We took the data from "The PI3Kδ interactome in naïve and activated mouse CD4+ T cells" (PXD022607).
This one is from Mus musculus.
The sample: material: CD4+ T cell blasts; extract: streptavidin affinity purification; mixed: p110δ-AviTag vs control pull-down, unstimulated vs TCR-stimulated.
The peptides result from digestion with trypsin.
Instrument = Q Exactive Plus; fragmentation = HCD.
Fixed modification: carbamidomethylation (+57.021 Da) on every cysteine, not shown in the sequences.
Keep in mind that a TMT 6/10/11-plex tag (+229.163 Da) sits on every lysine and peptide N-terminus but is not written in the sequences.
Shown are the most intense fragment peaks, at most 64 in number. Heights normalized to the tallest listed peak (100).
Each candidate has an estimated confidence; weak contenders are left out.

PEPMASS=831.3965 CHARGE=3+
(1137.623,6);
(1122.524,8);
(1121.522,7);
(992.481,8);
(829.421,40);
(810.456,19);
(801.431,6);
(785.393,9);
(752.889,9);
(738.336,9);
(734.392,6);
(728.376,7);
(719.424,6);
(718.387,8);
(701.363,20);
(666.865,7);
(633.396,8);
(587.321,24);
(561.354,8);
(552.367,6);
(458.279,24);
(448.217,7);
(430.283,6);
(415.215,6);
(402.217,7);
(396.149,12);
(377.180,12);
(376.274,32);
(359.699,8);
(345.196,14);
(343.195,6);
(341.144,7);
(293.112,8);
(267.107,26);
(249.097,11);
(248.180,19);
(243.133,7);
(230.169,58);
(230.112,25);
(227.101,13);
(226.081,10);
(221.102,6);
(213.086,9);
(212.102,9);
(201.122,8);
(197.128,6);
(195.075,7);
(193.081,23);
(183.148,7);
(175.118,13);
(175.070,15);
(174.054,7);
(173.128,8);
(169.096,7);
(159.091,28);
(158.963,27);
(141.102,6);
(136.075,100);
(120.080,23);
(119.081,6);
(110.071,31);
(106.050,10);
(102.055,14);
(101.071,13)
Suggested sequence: DIENQYETQITQIEHEVSS (confident)
Precursor mass error: -9.6 ppm
Share of listed intensity explained: 48%
Bond coverage: 9 of 18
Source protein: Keratin, type I cytoskeletal 9 (KRT9, P35527)
Protein's organism: Homo sapiens
Observed mass: 2491.168 Da
Cleavage: one end was not made by the enzyme
Interpreted peaks:
- 101.07: imm Q
- 102.06: imm E
- 106.05: y1
- 110.07: imm H
- 136.08: imm Y
- 175.07: y2-H2O
- 193.08: y2
- 230.17: cleaved tag
- 343.20: TQI internal
- 345.20: b1
- 396.15: EHE internal
- 430.28: a2
- 458.28: b2
- 587.32: b3
- 701.36: b4
- 801.43: a5
- 829.42: b5
- 992.48: b6
- 1121.52: b7
- 1122.52: b7 isotope